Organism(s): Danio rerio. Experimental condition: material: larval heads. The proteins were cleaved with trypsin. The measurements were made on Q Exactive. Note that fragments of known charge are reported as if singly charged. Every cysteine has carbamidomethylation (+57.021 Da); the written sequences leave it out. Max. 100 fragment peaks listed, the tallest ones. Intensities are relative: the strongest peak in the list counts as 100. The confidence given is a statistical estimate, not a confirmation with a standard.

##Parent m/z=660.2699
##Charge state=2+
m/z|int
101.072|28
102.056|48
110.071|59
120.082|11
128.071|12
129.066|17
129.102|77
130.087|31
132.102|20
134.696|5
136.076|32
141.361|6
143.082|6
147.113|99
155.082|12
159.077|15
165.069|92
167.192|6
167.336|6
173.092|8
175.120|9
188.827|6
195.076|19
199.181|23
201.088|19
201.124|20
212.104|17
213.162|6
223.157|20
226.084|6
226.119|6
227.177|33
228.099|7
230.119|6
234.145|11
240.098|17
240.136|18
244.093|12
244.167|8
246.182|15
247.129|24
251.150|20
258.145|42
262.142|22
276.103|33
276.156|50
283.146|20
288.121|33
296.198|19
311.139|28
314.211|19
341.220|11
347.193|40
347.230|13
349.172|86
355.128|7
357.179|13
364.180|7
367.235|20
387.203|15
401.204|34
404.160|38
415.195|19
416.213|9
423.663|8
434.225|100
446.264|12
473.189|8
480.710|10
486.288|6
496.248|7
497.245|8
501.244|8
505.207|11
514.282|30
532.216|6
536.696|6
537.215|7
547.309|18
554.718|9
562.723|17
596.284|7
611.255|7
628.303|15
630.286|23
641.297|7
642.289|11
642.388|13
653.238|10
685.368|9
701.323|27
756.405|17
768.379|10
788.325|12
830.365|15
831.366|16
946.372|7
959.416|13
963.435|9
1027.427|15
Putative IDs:
#1 M[Oxidation]QQQM[Oxidation]HEQDL, probability 0.90
Modifications: oxidation on M1 and oxidation on M5
Chemical formula: C51H82N16O21S2
Theoretical neutral mass: 1318.5282 Da
Error: -2.2 ppm
Explained intensity: 17%
Cleavages seen: 7 of 9
From protein: Septin (septin5b, A0A8M9PTI3)
Residues: 361-370
Species: Danio rerio
Precursor neutral mass: 1318.525 Da
Peak annotations:
101.07 Imm-Q
102.06 Imm-E
110.07 Imm-H
132.10 y1
212.10 b2-CH4SO
247.13 y2
276.10 b2
357.18 y3-H2O
404.16 b3
473.19 b7^2
532.22 b4
537.22 b8^2
641.30 y5
788.33 y6
1027.43 y8-NH3